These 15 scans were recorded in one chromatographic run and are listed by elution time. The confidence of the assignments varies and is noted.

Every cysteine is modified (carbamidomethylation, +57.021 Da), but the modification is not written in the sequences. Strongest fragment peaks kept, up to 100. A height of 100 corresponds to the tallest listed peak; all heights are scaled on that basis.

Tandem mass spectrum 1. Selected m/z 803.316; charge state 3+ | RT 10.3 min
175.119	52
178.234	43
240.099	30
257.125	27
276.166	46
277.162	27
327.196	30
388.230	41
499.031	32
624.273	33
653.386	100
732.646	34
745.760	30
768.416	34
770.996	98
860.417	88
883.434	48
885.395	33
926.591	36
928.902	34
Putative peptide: DDSHS[Phospho]AEDSEDEKDDHKNVR
How sure: 40%
Competing matches: DDSHSAEDS[Phospho]EDEKDDHKNVR (confidence 25%); DDS[Phospho]HSAEDSEDEKDDHKNVR (confidence 25%)
Explained peaks under the best match:
175.12  y(1)
388.23  y(3)
653.39  y(5)
327.20  y(5)++
768.42  y(6)
883.43  y(7)

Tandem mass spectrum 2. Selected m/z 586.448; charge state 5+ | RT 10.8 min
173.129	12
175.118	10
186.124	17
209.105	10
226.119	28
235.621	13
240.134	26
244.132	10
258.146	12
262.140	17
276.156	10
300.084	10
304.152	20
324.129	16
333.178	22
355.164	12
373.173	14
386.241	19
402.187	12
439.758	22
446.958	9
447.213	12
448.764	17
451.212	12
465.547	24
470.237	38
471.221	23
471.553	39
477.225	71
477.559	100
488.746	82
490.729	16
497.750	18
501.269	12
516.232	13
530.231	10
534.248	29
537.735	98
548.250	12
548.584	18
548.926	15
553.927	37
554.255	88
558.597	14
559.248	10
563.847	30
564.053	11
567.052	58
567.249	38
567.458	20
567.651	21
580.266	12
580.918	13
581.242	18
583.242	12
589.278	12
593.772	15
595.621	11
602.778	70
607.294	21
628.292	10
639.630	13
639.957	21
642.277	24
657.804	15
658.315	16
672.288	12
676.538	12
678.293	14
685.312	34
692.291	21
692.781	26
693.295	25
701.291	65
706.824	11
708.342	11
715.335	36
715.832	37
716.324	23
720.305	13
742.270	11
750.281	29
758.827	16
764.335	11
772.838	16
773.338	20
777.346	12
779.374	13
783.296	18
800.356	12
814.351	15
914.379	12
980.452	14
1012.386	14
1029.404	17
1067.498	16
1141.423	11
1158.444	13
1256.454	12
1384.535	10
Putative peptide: KGSLDS[Phospho]DNDDEKDPQHSSNATHHADK
How sure: 90%
Competing matches: KGS[Phospho]LDSDNDDEKDPQHSSNATHHADK (confidence 10%)
Explained peaks under the best match:
262.14  y(2)
333.18  y(3)
470.24  y(4)
235.62  y(4)++
607.29  y(5)
304.15  y(5)++
708.34  y(6)
779.37  y(7)
447.21  y(8)++
980.45  y(9)
490.73  y(9)++
1067.50  y(10)
534.25  y(10)++
602.78  y(11)++
402.19  y(11)+++
715.34  y(13)++
477.23  y(13)+++
772.84  y(14)++
639.63  y(17)+++
186.12  b(2)
386.24  b(4)
501.27  b(5)
783.30  b(7)
1256.45  b(11)
1384.54  b(12)
750.28  b(13)++
244.13  y(2)-H2O
589.28  y(5)-H2O
593.77  y(11)-H2O++
657.80  y(12)-H2O++
706.82  y(13)-NH3++
764.34  y(14)-NH3++
685.31  b(7)-H3PO4
914.38  b(9)-H3PO4
1029.40  b(10)-H3PO4
1158.44  b(11)-H3PO4
701.29  b(13)-H3PO4++
240.13  int GSL-H2O
258.15  int GSL
324.13  int HAD
355.16  int DEK-H2O
373.17  int DEK
477.56  y(13)+++ M+1
715.83  y(13)++ M+1
773.34  y(14)++ M+1

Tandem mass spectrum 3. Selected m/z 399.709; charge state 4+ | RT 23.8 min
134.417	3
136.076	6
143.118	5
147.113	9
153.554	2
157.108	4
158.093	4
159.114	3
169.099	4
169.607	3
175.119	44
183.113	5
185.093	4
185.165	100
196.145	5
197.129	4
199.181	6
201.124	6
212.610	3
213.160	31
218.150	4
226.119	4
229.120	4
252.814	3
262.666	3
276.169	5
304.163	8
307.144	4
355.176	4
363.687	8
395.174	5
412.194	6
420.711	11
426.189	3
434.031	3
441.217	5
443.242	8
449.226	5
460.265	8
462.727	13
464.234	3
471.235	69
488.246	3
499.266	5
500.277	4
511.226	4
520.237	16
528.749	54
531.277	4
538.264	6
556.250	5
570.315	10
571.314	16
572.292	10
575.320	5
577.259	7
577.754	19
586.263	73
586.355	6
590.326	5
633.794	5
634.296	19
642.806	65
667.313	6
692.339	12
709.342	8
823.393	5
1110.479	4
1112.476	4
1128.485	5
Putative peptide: VLVLDDTNHERER
How sure: 99%
Competing matches: none in contention
Explained peaks:
175.12  y(1)
304.16  y(2)
460.27  y(3)
363.69  y(5)++
420.71  y(6)++
471.24  y(7)++
528.75  y(8)++
586.26  y(9)++
642.81  y(10)++
692.34  y(11)++
213.16  b(2)
157.11  y(1)-H2O
158.09  y(1)-NH3
443.24  y(3)-NH3
709.34  y(5)-NH3
355.18  y(5)-NH3++
823.39  y(6)-NH3
412.19  y(6)-NH3++
462.73  y(7)-NH3++
520.24  y(8)-NH3++
577.26  y(9)-H2O++
577.75  y(9)-NH3++
633.79  y(10)-H2O++
634.30  y(10)-NH3++
185.17  a(2)
201.12  int LD-CO
229.12  int LD

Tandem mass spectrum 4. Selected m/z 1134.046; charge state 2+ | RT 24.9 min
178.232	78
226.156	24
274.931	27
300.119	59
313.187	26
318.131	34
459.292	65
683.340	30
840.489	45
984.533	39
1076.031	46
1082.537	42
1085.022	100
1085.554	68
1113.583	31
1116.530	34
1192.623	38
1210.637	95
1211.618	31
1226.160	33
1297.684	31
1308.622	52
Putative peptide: TESVTSGPLSPEGSPSKS[Phospho]PSKK
How sure: 75%
Competing matches: TESVTSGPLSPEGSPS[Phospho]KSPSKK (confidence 10%)
Explained peaks under the best match:
459.29  y(4)
1082.54  y(10)
1308.62  y(12)
318.13  b(3)
840.49  y(8)-H3PO4
984.53  y(10)-H3PO4
1113.58  y(11)-H3PO4
1210.64  y(12)-H3PO4
1297.68  y(13)-H3PO4
300.12  b(3)-H2O
313.19  int PSK

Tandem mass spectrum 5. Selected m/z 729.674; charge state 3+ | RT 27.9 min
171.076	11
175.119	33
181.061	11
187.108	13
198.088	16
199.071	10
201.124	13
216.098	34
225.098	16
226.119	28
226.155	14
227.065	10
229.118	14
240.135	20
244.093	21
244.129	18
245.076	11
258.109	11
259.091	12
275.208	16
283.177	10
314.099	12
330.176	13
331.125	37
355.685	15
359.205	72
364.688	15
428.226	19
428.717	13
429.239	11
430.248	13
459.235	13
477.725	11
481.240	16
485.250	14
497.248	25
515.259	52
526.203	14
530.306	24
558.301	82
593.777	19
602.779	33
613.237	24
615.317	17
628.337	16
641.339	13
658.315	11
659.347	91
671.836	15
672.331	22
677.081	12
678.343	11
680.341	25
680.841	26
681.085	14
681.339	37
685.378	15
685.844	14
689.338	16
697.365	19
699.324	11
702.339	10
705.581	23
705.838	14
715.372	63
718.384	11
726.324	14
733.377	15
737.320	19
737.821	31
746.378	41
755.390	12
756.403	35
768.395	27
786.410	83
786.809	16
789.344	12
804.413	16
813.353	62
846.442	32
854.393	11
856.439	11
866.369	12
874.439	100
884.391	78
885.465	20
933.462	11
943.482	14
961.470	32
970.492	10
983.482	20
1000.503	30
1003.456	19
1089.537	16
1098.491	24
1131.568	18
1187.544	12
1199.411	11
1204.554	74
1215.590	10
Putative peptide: RQSSVTSQSQDVASLSS[Phospho]PSR
How sure: 98%
Competing matches: none in contention
Explained peaks:
175.12  y(1)
359.21  y(3)
526.20  y(4)
613.24  y(5)
726.32  y(6)
813.35  y(7)
884.39  y(8)
1098.49  y(10)
459.24  b(4)
558.30  b(5)
659.35  b(6)
330.18  b(6)++
746.38  b(7)
874.44  b(8)
961.47  b(9)
481.24  b(9)++
1089.54  b(10)
1204.55  b(11)
602.78  b(11)++
428.23  y(4)-H3PO4
515.26  y(5)-H3PO4
628.34  y(6)-H3PO4
715.37  y(7)-H3PO4
786.41  y(8)-H3PO4
866.37  y(8)-H2O
885.47  y(9)-H3PO4
1000.50  y(10)-H3PO4
1215.59  y(12)-H3PO4
672.33  y(13)-H3PO4++
641.34  b(6)-H2O
364.69  b(7)-H2O++
856.44  b(8)-H2O
428.72  b(8)-H2O++
1187.54  b(11)-NH3
593.78  b(11)-H2O++
530.31  a(5)
718.38  a(7)
846.44  a(8)
187.11  int SV
198.09  int QS-H2O
201.12  int VT
216.10  int QS
244.09  int QD
331.13  int SQD

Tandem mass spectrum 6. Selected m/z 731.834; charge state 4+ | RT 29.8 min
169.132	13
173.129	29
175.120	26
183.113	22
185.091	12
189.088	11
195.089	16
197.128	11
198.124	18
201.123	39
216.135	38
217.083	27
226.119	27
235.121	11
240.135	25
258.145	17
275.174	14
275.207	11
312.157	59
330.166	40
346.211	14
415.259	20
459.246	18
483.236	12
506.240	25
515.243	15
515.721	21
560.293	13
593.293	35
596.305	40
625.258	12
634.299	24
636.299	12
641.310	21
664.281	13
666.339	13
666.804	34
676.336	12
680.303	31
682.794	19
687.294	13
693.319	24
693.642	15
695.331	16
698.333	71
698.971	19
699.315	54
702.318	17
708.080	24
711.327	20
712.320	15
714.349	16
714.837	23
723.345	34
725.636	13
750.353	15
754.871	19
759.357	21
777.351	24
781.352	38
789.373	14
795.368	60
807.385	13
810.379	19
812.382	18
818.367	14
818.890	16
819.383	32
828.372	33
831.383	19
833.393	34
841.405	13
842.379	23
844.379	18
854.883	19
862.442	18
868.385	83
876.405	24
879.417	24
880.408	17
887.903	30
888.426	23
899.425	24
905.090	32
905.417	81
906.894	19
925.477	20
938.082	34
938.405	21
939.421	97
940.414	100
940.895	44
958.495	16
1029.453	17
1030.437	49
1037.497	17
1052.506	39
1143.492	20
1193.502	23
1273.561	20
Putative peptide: ISEIPNRDGHAT[Phospho]DEEKLASTSSCAQK
How sure: 99%
Competing matches: none in contention
Explained peaks:
275.17  y(2)
346.21  y(3)
506.24  y(4)
680.30  y(6)
781.35  y(7)
868.39  y(8)
939.42  y(9)
1052.51  y(10)
201.12  b(2)
330.17  b(3)
925.48  b(8)
258.15  y(2)-NH3
711.33  y(13)-NH3++
183.11  b(2)-H2O
312.16  b(3)-H2O
483.24  b(9)-NH3++
759.36  b(14)-H3PO4++
173.13  a(2)

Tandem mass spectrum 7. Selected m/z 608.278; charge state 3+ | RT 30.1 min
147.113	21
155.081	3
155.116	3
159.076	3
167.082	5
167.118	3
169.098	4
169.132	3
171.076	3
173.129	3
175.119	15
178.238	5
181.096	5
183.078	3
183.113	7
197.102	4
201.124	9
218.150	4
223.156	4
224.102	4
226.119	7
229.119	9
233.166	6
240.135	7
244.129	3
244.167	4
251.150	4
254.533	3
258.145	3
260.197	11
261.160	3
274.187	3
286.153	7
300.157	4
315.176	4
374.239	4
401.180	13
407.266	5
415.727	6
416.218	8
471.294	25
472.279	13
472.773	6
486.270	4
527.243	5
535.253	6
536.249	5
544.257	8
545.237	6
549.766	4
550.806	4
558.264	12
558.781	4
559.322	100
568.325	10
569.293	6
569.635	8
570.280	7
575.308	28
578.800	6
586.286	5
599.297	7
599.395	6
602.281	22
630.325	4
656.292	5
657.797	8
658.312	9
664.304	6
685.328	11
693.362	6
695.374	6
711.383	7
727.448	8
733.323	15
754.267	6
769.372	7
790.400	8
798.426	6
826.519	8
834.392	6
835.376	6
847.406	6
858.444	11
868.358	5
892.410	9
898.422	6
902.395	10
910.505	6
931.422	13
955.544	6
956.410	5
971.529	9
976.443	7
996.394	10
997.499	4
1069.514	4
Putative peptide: LDAYKADDPTMGEGPDK
How sure: 90%
Competing matches: none in contention
Explained peaks:
147.11  y(1)
416.22  y(4)
602.28  y(6)
733.32  y(7)
931.42  y(9)
229.12  b(2)
300.16  b(3)
892.41  b(8)
244.13  y(2)-H2O
527.24  y(5)-H2O
201.12  a(2)

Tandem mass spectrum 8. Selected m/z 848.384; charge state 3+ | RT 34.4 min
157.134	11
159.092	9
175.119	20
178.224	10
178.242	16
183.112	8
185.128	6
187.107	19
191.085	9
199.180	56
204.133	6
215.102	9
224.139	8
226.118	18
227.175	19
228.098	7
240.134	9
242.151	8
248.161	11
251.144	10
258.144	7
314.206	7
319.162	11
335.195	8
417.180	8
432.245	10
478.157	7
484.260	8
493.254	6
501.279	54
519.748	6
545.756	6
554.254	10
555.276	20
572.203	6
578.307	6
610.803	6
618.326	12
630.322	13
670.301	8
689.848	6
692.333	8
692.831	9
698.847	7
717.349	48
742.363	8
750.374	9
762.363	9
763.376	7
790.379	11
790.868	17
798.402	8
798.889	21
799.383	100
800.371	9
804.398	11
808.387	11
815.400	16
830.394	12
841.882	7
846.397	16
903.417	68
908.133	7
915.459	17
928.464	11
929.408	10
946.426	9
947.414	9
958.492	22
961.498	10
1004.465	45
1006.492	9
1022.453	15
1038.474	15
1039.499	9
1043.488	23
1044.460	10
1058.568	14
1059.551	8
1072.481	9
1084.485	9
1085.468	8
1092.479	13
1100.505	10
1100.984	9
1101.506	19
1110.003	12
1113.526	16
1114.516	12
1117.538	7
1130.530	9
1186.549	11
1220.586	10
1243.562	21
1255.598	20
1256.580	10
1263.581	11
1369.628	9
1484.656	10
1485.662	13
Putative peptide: IISANGCKVDNS[Phospho]SLTGESEPQTR
How sure: 45%
Competing matches: IISANGCKVDNSS[Phospho]LTGESEPQTR (confidence 35%); IIS[Phospho]ANGCKVDNSSLTGESEPQTR (confidence 5%)
Explained peaks under the best match:
175.12  y(1)
501.28  y(4)
251.14  y(4)++
630.32  y(5)
717.35  y(6)
846.40  y(7)
903.42  y(8)
1004.47  y(9)
1117.54  y(10)
227.18  b(2)
314.21  b(3)
1110.00  y(21)-H3PO4++
199.18  a(2)

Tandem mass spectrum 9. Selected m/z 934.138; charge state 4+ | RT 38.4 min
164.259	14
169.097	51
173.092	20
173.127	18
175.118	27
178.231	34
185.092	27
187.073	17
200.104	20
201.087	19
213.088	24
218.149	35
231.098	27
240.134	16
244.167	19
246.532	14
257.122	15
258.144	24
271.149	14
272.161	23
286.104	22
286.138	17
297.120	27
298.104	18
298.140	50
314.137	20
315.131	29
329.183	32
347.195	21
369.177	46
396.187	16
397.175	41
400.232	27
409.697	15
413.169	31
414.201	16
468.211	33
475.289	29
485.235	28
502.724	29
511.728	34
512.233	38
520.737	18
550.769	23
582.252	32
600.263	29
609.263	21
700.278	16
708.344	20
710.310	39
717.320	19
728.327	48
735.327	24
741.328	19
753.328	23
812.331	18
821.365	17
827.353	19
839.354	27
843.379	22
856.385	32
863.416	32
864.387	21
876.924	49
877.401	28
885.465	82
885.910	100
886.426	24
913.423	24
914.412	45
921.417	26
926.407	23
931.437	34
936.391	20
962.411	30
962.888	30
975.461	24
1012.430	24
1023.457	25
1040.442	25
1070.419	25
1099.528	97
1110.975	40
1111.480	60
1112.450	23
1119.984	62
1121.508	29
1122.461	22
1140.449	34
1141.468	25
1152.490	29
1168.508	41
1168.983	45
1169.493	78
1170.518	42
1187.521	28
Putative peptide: QADVADQQTTELPAENGETENQS[Phospho]PAS[Phospho]EEEKEAK
How sure: 80%
Competing matches: QADVADQQTTELPAENGET[Phospho]ENQSPAS[Phospho]EEEKEAK (confidence 10%)
Explained peaks under the best match:
218.15  y(2)
347.20  y(3)
475.29  y(4)
200.10  b(2)
315.13  b(3)
414.20  b(4)
485.24  b(5)
600.26  b(6)
728.33  b(7)
856.39  b(8)
1187.52  b(11)
329.18  y(3)-H2O
931.44  y(8)-H3PO4
1099.53  y(10)-H3PO4
962.89  y(17)-H3PO4++
297.12  b(3)-H2O
298.10  b(3)-NH3
396.19  b(4)-H2O
397.18  b(4)-NH3
468.21  b(5)-NH3
582.25  b(6)-H2O
710.31  b(7)-H2O
839.35  b(8)-NH3
298.14  int PAE

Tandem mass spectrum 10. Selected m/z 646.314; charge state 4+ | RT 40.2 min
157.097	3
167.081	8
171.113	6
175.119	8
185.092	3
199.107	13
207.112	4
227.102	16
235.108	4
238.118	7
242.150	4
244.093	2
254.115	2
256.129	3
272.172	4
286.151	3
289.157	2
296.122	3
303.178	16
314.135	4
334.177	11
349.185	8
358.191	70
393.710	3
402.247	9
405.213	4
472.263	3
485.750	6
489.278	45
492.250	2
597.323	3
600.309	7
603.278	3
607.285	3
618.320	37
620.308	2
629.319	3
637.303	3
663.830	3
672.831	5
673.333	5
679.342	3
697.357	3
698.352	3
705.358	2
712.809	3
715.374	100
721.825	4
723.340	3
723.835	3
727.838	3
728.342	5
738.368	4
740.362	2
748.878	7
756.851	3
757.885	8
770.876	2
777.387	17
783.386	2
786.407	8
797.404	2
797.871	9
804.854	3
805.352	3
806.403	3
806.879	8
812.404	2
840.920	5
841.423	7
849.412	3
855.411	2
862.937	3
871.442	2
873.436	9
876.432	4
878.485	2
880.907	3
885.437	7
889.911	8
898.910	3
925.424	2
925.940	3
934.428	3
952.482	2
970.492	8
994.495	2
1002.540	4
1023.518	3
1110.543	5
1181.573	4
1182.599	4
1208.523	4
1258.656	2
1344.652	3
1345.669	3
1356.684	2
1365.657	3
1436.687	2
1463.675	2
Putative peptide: GIYASERPKS[Phospho]LGDASPSAPESVGAR
How sure: 80%
Competing matches: GIYASERPKSLGDAS[Phospho]PSAPESVGAR (confidence 20%)
Explained peaks under the best match:
175.12  y(1)
303.18  y(3)
402.25  y(4)
489.28  y(5)
618.32  y(6)
715.37  y(7)
358.19  y(7)++
786.41  y(8)
393.71  y(8)++
873.44  y(9)
970.49  y(10)
485.75  y(10)++
171.11  b(2)
334.18  b(3)
405.21  b(4)
492.25  b(5)
777.39  b(7)
1002.54  b(9)
727.84  b(13)++
806.88  b(15)++
855.41  b(16)++
898.91  b(17)++
934.43  b(18)++
286.15  y(3)-NH3
600.31  y(6)-H2O
697.36  y(7)-H2O
698.35  y(7)-NH3
349.19  y(7)-H2O++
952.48  y(10)-H2O
1110.54  y(12)-H2O
603.28  b(6)-H2O
1356.68  b(13)-H3PO4
757.89  b(15)-H3PO4++
797.87  b(15)-H2O++
806.40  b(16)-H3PO4++
889.91  b(17)-H2O++
885.44  b(18)-H3PO4++
925.42  b(18)-H2O++
157.10  int VG
167.08  int SP-H2O
185.09  int SP
199.11  int PE-CO
207.11  int YA-CO
227.10  int PE
235.11  int YA
238.12  int ASP-H2O
244.09  int GDA
256.13  int ASP
296.12  int PES-H2O
314.14  int PES
728.34  b(13)++ M+1

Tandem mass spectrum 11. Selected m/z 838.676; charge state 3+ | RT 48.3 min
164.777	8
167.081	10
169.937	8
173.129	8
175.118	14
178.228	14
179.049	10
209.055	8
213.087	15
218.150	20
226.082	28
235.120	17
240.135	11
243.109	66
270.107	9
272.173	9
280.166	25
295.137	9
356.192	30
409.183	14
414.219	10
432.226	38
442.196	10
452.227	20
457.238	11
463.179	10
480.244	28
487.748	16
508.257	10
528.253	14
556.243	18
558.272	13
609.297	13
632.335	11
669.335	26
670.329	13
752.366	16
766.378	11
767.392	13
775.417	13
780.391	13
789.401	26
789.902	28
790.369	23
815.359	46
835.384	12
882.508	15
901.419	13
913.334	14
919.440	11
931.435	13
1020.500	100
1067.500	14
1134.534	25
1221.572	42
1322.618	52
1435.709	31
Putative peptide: DGVHFLPHASSSAQS[Phospho]PCGS[Phospho]PGMK
How sure: 75%
Competing matches: DGVHFLPHASSS[Phospho]AQSPCGS[Phospho]PGMK (confidence 10%)
Explained peaks under the best match:
432.23  y(4)
913.33  y(8)
409.18  b(4)
556.24  b(5)
669.34  b(6)
766.38  b(7)
452.23  b(8)++
487.75  b(9)++
414.22  y(4)-H2O
558.27  y(6)-H3PO4
815.36  y(8)-H3PO4
609.30  b(12)-H2O++
752.37  b(15)-H3PO4++
528.25  a(5)

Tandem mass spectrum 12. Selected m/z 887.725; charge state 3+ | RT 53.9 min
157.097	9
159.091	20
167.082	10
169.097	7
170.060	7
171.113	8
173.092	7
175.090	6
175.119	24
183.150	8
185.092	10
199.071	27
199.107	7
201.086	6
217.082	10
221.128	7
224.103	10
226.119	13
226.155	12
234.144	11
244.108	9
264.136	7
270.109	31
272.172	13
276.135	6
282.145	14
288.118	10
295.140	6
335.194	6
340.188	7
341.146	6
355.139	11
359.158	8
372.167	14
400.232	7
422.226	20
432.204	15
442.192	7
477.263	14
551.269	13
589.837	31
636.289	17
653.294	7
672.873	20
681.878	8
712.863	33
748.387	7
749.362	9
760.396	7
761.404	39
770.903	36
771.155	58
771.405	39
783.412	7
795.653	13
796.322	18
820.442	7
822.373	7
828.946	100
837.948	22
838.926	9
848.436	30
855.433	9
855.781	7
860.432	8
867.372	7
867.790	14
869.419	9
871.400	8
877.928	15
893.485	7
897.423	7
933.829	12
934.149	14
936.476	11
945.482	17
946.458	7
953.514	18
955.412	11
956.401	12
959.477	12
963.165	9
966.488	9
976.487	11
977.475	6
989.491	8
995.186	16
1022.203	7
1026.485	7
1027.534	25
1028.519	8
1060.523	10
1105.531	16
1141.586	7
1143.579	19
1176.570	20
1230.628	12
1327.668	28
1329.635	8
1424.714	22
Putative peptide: DTAATFQSVDGS[Phospho]PQAEQSPLESTSK
How sure: 85%
Competing matches: DTAATFQS[Phospho]VDGSPQAEQSPLESTSK (confidence 5%)
Explained peaks under the best match:
234.14  y(2)
335.19  y(3)
422.23  y(4)
551.27  y(5)
276.14  y(5)++
761.40  y(7)
848.44  y(8)
976.49  y(9)
1105.53  y(10)
1176.57  y(11)
217.08  b(2)
288.12  b(3)
359.16  b(4)
822.37  b(8)
959.48  y(9)-NH3
871.40  y(17)-H3PO4++
955.41  y(18)-NH3++
199.07  b(2)-H2O
270.11  b(3)-H2O
341.15  b(4)-H2O
442.19  b(5)-H2O
340.19  int PLE

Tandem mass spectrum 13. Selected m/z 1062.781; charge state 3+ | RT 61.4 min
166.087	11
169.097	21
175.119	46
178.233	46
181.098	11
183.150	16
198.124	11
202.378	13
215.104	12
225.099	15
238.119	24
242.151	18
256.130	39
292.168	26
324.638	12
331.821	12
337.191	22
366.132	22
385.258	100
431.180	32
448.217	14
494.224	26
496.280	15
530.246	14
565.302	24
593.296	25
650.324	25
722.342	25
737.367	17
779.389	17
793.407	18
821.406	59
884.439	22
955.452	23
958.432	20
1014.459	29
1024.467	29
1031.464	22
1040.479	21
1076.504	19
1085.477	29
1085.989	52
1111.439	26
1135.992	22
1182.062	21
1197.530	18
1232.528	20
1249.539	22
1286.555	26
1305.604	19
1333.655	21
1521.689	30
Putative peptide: KYSDVEVPASVTGHSFAS[Phospho]DGDSGTCS[Phospho]PLR
How sure: 40%
Competing matches: KYSDVEVPASVTGHSFASDGDS[Phospho]GTCS[Phospho]PLR (confidence 20%); KYSDVEVPASVTGHSFAS[Phospho]DGDS[Phospho]GTCSPLR (confidence 10%); KYSDVEVPASVTGHSFASDGDSGT[Phospho]CS[Phospho]PLR (confidence 5%)
Explained peaks under the best match:
175.12  y(1)
385.26  y(3)
292.17  b(2)
494.22  b(4)
593.30  b(5)
722.34  b(6)
821.41  b(7)
1333.66  b(13)
779.39  b(15)++
1031.46  y(10)-H3PO4
1111.44  y(10)-H2O
181.10  b(3)-H2O++
530.25  b(10)-NH3++
565.30  a(5)
238.12  int PAS-H2O
256.13  int PAS
366.13  int YSD
431.18  int SDVE

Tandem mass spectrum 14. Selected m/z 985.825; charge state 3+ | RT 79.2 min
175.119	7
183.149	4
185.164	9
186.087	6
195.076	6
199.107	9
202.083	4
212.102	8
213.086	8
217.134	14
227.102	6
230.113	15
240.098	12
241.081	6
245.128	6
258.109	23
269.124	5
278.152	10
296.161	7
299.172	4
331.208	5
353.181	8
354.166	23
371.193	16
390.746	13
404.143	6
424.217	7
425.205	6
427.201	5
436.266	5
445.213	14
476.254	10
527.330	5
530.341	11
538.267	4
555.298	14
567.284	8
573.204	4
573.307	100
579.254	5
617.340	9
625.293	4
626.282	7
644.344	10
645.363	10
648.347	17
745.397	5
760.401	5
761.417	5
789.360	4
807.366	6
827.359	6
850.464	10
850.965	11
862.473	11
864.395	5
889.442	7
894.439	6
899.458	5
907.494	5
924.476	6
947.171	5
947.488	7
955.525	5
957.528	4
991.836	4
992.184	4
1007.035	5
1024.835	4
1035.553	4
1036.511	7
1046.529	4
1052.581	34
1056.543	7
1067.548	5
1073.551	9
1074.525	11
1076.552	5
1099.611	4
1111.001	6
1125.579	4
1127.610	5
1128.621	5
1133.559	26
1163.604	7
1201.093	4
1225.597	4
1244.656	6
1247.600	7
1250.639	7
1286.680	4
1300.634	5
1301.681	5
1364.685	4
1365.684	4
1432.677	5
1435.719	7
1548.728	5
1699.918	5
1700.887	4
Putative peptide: QELANSSDVTLPDRPLS[Phospho]PPLTAPPTMK
How sure: 90%
Competing matches: none in contention
Explained peaks:
278.15  y(2)
476.25  y(4)
573.31  y(5)
644.34  y(6)
745.40  y(7)
955.53  y(9)
1052.58  y(10)
899.46  y(16)++
258.11  b(2)
371.19  b(3)
555.30  y(5)-H2O
1035.55  y(10)-NH3
1699.92  y(16)-H3PO4
850.46  y(16)-H3PO4++
947.49  y(17)-NH3++
957.53  y(18)-H3PO4++
240.10  b(2)-H2O
241.08  b(2)-NH3
353.18  b(3)-H2O
354.17  b(3)-NH3
424.22  b(4)-H2O
425.21  b(4)-NH3
538.27  b(5)-H2O
625.29  b(6)-H2O
626.28  b(6)-NH3
827.36  b(8)-H2O
230.11  a(2)
186.09  int AN
199.11  int PT
202.08  int NS
213.09  int PD
296.16  int PPT
299.17  int LAN
404.14  int NSSD
427.20  int PPTM
850.97  y(16)-H3PO4++ M+1

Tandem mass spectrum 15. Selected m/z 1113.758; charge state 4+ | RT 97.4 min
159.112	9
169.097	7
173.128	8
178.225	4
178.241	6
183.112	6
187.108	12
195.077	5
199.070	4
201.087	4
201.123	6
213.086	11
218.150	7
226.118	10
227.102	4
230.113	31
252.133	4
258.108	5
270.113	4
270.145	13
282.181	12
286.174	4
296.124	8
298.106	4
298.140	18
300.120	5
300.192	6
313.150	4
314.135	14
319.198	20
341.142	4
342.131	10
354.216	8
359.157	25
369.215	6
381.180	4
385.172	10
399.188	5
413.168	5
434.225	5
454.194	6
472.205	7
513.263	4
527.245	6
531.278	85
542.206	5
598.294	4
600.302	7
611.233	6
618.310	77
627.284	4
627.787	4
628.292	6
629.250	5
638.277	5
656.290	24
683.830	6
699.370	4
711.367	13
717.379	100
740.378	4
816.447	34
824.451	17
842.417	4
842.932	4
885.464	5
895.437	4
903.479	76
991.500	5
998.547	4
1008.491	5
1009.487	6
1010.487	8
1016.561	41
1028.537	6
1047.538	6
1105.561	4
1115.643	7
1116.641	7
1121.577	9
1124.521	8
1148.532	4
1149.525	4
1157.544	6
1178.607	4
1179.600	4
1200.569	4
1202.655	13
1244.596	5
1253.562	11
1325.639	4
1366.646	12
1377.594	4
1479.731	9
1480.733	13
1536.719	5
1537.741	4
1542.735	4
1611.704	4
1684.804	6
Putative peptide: TQEPAEPQKDELLGFTDQS[Phospho]FS[Phospho]PEDAESLSVLSVVSPDTAK
How sure: 35%
Competing matches: TQEPAEPQKDELLGFTDQSFS[Phospho]PEDAES[Phospho]LSVLSVVSPDTAK (confidence 30%); TQEPAEPQKDELLGFT[Phospho]DQSFS[Phospho]PEDAESLSVLSVVSPDTAK (confidence 20%); TQEPAEPQKDELLGFTDQS[Phospho]FSPEDAES[Phospho]LSVLSVVSPDTAK (confidence 5%)
Explained peaks under the best match:
218.15  y(2)
319.20  y(3)
434.23  y(4)
531.28  y(5)
618.31  y(6)
717.38  y(7)
816.45  y(8)
903.48  y(9)
1016.56  y(10)
1115.64  y(11)
1202.66  y(12)
230.11  b(2)
359.16  b(3)
527.25  b(5)
656.29  b(6)
1009.49  b(9)
1124.52  b(10)
1253.56  b(11)
627.28  b(11)++
1366.65  b(12)
683.83  b(12)++
1479.73  b(13)
740.38  b(13)++
842.42  b(15)++
201.12  y(2)-NH3
513.26  y(5)-H2O
600.30  y(6)-H2O
699.37  y(7)-H2O
885.46  y(9)-H2O
998.55  y(10)-H2O
213.09  b(2)-NH3
341.14  b(3)-H2O
342.13  b(3)-NH3
638.28  b(6)-H2O
628.29  a(6)
159.11  int SV-CO
169.10  int PA
187.11  int SV
201.09  int AE
226.12  int PQ
227.10  int EP
258.11  int QE
282.18  int LSV-H2O
286.17  int SVV
296.12  int PDT-H2O
298.14  int EPA
300.12  int SPD
300.19  int LSV
314.14  int PDT
354.22  int PQK
385.17  int PDTA
399.19  int VSPD
413.17  int PEDA
542.21  int PEDAE
711.37  int PQKDEL
627.79  b(11)++ M+1
1116.64  y(11) M+1
1480.73  b(13) M+1

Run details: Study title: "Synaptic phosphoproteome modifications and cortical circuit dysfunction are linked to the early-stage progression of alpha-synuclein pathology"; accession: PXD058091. The origin of the sample is Mus musculus. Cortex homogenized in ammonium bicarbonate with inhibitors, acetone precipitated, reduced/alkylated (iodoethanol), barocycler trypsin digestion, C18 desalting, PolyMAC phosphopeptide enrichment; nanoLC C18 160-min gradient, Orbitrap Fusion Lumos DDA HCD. Experimental condition: strain: C57; material: sensorimotor cortex homogenate; treatment: monomeric alpha-synuclein (control); time: 3 months post-injection; extract: phosphopeptide enrichment (PolyMAC). The peptides result from digestion with trypsin. Setup: Orbitrap Fusion Lumos, HCD.